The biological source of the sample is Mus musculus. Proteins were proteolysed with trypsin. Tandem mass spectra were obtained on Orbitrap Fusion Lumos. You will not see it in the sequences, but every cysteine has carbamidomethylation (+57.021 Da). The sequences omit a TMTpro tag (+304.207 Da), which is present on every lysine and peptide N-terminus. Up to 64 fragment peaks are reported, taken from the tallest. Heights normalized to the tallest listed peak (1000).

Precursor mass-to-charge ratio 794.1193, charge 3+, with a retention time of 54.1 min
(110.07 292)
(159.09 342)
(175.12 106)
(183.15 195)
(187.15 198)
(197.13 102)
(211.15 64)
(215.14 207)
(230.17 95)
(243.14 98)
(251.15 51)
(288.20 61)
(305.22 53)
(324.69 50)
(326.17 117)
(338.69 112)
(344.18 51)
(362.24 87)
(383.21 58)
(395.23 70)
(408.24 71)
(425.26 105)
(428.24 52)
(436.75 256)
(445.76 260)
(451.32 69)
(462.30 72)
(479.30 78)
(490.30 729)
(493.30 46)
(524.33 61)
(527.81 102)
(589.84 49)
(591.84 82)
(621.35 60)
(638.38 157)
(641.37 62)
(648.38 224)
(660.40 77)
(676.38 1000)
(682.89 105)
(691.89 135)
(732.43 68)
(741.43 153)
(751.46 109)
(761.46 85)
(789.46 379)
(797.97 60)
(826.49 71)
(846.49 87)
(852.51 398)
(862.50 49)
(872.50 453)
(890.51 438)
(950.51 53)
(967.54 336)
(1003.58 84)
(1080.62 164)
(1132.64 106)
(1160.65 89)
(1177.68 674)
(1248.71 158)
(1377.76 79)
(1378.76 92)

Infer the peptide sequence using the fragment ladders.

Precursor m/z 794.1193, charge 3+, neutral mass 2379.336 Da.

y series (read from the C-terminus; start 19.018, water plus a proton):
y1 175.12: +156.10 = R
y2 288.20: +113.08 = L/I
y3 425.26: +137.06 = H
y4 524.33: +99.07 = V
y5 638.38: +114.05 = N
y6 751.46: +113.08 = L/I
y7 852.51: +101.05 = T
y8 967.54: +115.03 = D
y9 1080.62: +113.08 = L/I
y10 1177.68: +97.06 = P
y11 1248.71: +71.03 = A
y12 1377.76: +129.05 = E
From the final y ion to the whole peptide (MH+): 1002.58 = residues not identified by this step

In the b series, reading runs from the N-terminus and begins at a proton (1.007):
b1 362.24: +361.23 = G with the terminal +304.21
b2 490.30: +128.06 = Q
b3 676.38: +186.08 = W
b4 789.46: +113.08 = L/I
b5 890.51: +101.05 = T
b7 1132.64: +242.13 = a gap, perhaps E + L/I

The complement of y 1377.76 lies 113.08 from b 890.51: L/I

The peptide assignment is GQWLTLEAPLDTINVHLR, for which the calculated mass is 2379.324 Da. The steps do not tell L from I, so the letters chosen there are not shown by the ladders.

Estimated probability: 0.99
Matched peaks: 110.07: immonium H | 159.09: immonium W | 175.12: y1 | 183.15: internal PL-CO | 187.15: internal LT-CO | 197.13: internal LT-H2O | 211.15: internal PL | 215.14: internal LT | 243.14: internal LE | 251.15: internal HL | 288.20: y2 | 305.22: intact tag | 326.17: internal PLD | 344.18: internal TLE | 362.24: b1 | 408.24: y3-NH3 | 425.26: y3 | 462.30: a2 | 490.30: b2 | 524.33: y4 | 621.35: y5-NH3 | 638.38: y5 | 648.38: a3 | 676.38: b3 | 751.46: y6 | 761.46: a4 | 789.46: b4 | 852.51: y7 | 872.50: b5-H2O | 890.51: b5 | 950.51: y8-NH3 | 967.54: y8 | 1080.62: y9 | 1132.64: b7 | 1160.65: y10-NH3 | 1177.68: y10 | 1248.71: y11 | 1377.76: y12 | 1378.76: y12 isotope